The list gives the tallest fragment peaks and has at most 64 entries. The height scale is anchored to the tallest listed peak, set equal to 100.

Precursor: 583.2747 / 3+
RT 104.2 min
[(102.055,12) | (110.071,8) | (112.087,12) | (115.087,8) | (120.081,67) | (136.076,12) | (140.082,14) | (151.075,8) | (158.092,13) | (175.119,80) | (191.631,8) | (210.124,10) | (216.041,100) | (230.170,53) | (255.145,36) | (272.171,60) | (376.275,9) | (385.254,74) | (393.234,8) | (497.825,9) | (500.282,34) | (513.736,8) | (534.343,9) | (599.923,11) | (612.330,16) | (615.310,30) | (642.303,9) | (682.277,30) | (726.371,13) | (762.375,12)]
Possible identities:
- [+229.1629]-RNENY[+79.9663]FDDIPR, 0.99
Modifications: a TMT 6/10/11-plex tag on the N-terminus and phosphorylation on Y5 | Theoretical neutral mass: 1746.7930 Da | Error: +5.3 ppm | Bond coverage: 6 of 10 | Source protein: Ankyrin repeat and sterile alpha motif domain-containing protein 1B (Anks1b, Q8BIZ1) | Protein positions: 1002-1012 | Neutral mass: 1746.802 Da | Order not shown by the fragments: R1-Y5
Annotation:
immonium E 102.055
immonium R-NH3 112.087
immonium F 120.081
immonium Y 136.076
y1-NH3 158.092
y1 175.119
immonium Y(ph) 216.041
intact tag 230.170
y2-NH3 255.145
y2 272.171
y3 385.254
y4 500.282
b3-NH3 612.330
y5 615.310
b8++ 682.277
b4-NH3 726.371
y6 762.375

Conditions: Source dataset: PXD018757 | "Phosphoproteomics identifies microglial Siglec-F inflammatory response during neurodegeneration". Taxon: Mus musculus. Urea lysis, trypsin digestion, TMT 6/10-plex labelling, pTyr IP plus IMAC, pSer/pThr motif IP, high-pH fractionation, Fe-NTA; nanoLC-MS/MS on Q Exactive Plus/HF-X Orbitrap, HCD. Sample details: method: TMT labelled, phosphopeptide enrichment, LC-MS/MS; extract: phosphotyrosine enrichment. Proteins were subjected to digestion with trypsin. Ions fragmented via HCD.